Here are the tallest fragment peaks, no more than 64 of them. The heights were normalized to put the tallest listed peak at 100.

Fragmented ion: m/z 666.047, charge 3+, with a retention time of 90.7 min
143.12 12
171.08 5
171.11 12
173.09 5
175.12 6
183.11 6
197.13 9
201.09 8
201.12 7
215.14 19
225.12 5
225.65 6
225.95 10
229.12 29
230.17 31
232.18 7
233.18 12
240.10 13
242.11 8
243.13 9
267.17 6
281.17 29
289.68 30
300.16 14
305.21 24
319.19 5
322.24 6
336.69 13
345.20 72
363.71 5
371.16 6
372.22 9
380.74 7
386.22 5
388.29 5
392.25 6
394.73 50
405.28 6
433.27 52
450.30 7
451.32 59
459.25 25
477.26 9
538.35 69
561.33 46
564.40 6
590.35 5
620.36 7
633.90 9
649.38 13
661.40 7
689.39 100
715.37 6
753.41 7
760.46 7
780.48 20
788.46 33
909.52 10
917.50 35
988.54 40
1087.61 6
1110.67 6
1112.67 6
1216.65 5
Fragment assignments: y1 at 451.32; y2 at 538.35; y4 at 780.48; y5 at 909.52; b1 at 433.27; b2 at 561.33; b3 at 689.39; b4 at 788.46; b5 at 917.50; b6 at 988.54; b7 at 1087.61; b8 at 1216.65; y3-H2O at 649.38; a1 at 405.28; a3 at 661.40; a4 at 760.46; internal AV-CO at 143.12; internal AV at 171.11; internal EA-CO at 173.09; internal EA at 201.09; internal VE-CO at 201.12; internal EL-CO at 215.14; internal EL-H2O at 225.12; internal VE at 229.12; internal EL at 243.13; internal VEA at 300.16; whole tag at 305.21
ID: (tmtpro)-QQQVEAVELESK(tmtpro) (confidence 0.99)
Modified residues: a TMTpro tag on the N-terminus and a TMTpro tag on K12
Theoretical neutral mass: 1995.1134 Da
Share of listed intensity explained: 59%
Protein: Kinectin 1 (Ktn1, A0A8I6A4W2)
Neutral mass: 1995.119 Da
Order not fixed by the main ion series: L9-E10

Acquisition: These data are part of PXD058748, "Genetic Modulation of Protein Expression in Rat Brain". The sample was taken from Rattus norvegicus. Recorded for this sample: material: whole brain. Proteins were cut into peptides with trypsin. Acquired on Orbitrap Fusion with HCD.